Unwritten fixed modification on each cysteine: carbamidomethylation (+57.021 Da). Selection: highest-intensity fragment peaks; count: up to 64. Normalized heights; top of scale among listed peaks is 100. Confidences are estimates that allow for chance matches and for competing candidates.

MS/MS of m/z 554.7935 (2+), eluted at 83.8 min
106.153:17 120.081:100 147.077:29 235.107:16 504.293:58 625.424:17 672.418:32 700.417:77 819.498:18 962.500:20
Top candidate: RFLSPVFDGA
Certainty: 90%
Mods: none | Formula: C52H77N13O14 | Matched intensity: 82% | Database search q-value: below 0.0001 | Order not fixed by the main ion series: R1-S4, P5-V6, F7-D8, G9-A10
Peak annotations: 147.077 y2; 504.293 b4; 700.417 b6; 962.500 b8; 672.418 a6; 120.081 imm. F

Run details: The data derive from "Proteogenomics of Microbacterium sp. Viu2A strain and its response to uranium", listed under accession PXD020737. Organism of origin: Microbacterium sp. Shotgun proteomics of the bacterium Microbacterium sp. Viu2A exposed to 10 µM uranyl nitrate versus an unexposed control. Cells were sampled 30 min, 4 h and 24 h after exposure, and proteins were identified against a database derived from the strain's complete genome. Sample details: strain: Viu2A. Digestion of the proteins employed trypsin. Run on Q Exactive HF.